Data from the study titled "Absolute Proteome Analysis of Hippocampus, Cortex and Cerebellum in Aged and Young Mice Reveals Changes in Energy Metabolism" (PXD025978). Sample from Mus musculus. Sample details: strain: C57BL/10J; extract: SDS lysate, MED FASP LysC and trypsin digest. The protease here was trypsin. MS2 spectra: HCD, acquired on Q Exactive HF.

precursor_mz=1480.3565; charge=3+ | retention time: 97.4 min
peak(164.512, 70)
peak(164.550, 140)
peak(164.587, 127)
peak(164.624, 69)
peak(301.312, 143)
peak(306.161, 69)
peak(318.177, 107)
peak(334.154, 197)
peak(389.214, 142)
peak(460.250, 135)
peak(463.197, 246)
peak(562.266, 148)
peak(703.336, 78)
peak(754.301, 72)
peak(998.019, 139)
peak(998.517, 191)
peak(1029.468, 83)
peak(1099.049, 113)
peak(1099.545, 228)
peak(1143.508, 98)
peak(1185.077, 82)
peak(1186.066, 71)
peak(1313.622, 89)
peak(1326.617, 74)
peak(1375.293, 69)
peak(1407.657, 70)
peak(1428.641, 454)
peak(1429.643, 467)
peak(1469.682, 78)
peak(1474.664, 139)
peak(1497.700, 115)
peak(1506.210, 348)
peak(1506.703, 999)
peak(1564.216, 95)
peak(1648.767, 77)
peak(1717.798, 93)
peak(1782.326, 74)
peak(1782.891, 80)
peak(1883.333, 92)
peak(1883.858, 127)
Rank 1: FWEVISDEHGIDPTGSYHGDSDLQLERINVYYNEAAGNK
Confidence in the match: fairly confident
Calculated monoisotopic mass: 4438.0414 Da; Precursor mass error: +1.4 ppm; Matched intensity: 77%; Cleavages seen: 14 of 38; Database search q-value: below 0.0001; Protein: Tubulin beta-2A chain (Tubb2a, Q7TMM9); Protein positions: 20-58; Taxon: Mus musculus; Measured neutral mass: 4438.048 Da; Residues whose order the peaks leave open: F1-W2, I5-H9, G10-I11, P13-H18, G19-D20, S21-D22, L23-V30, N33-E34, G37-K39
Annotated peaks:
peak(164.512, 70) (n/a)
peak(164.550, 140) (n/a)
peak(164.587, 127) (n/a)
peak(164.624, 69) (n/a)
peak(301.312, 143) (n/a)
peak(306.161, 69) (a2)
peak(318.177, 107) (y3)
peak(334.154, 197) (b2)
peak(389.214, 142) (y4)
peak(460.250, 135) (y5)
peak(463.197, 246) (b3)
peak(562.266, 148) (b4)
peak(703.336, 78) (y7)
peak(754.301, 72) (n/a)
peak(998.019, 139) (y17(2+))
peak(998.517, 191) (y17(2+) M+1)
peak(1029.468, 83) (y9)
peak(1099.049, 113) (y19(2+))
peak(1099.545, 228) (y19(2+) M+1)
peak(1143.508, 98) (b9)
peak(1185.077, 82) (y21(2+))
peak(1186.066, 71) (n/a)
peak(1313.622, 89) (b11)
peak(1326.617, 74) (y23-NH3(2+))
peak(1375.293, 69) (n/a)
peak(1407.657, 70) (n/a)
peak(1428.641, 454) (b12)
peak(1429.643, 467) (b12 M+1)
peak(1469.682, 78) (n/a)
peak(1474.664, 139) (p-NH3(3+))
peak(1497.700, 115) (y27-NH3(2+))
peak(1506.210, 348) (y27(2+))
peak(1506.703, 999) (y27(2+) M+1)
peak(1564.216, 95) (n/a)
peak(1648.767, 77) (y30(2+))
peak(1717.798, 93) (n/a)
peak(1782.326, 74) (n/a)
peak(1782.891, 80) (n/a)
peak(1883.333, 92) (n/a)
peak(1883.858, 127) (n/a)